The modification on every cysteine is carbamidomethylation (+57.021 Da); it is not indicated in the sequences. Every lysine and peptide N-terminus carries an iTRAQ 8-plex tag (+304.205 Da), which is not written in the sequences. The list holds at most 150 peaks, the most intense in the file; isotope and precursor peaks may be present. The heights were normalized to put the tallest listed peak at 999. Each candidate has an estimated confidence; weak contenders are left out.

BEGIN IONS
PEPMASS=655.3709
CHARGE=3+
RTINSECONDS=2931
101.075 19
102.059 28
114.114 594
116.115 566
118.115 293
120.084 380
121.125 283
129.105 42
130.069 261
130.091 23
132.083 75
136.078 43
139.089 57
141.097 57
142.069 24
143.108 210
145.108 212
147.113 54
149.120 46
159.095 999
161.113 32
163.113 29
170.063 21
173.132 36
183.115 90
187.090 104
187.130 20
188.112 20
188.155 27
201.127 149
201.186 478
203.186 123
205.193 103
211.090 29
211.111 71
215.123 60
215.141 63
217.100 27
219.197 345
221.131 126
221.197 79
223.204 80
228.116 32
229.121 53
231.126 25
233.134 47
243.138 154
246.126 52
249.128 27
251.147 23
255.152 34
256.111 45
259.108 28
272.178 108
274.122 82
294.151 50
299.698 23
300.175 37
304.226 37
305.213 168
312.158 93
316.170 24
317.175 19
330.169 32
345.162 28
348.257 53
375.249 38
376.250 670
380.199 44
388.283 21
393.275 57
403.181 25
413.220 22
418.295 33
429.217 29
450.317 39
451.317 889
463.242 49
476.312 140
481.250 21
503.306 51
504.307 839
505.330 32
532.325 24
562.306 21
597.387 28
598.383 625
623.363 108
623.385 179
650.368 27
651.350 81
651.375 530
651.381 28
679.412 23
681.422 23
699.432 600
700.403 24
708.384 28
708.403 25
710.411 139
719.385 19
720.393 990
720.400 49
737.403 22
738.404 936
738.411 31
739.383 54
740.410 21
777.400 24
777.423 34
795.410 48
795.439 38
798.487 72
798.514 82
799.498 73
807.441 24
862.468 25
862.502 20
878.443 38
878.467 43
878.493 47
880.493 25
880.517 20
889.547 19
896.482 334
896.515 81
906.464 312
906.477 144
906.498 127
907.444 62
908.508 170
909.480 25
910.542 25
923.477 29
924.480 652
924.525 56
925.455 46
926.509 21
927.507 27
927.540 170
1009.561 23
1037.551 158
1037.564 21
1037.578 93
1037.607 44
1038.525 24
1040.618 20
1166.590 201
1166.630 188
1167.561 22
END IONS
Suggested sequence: AQFSWIEVTFK
Assignment confidence: 0.99
Mods: only the fixed ones
Molecular formula: C80[13C]14H142N20[15N]2O23
Explained intensity: 41%
Bonds covered: 10 of 10
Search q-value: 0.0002
Protein's organism: Felis catus
Precursor neutral mass: 1963.091 Da
Residues whose order the peaks leave open: none
Explained peaks: 114.114 [reporter] | 116.115 [reporter] | 118.115 [reporter] | 299.698 [y2^2+] | 305.213 [cleaved tag] | 348.257 [a1] | 376.250 [b1] | 451.317 [y1] | 476.312 [a2] | 504.307 [b2] | 598.383 [y2] | 623.385 [a3] | 651.375 [b3] | 681.422 [y3-H2O] | 699.432 [y3] | 710.411 [a4] | 720.400 [b4-H2O] | 738.411 [b4] | 798.514 [y4] | 906.477 [b5-H2O] | 907.444 [b5-NH3] | 924.480 [b5] | 927.540 [y5] | 1037.578 [b6] | 1040.618 [y6] | 1166.630 [b7]

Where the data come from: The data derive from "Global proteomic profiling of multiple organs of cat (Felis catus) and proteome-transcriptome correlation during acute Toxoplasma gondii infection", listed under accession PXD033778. Sample: Felis catus. Experimental condition: time: 7 days post-infection. Cleavage enzyme: trypsin. Spectrometer: TripleTOF 5600.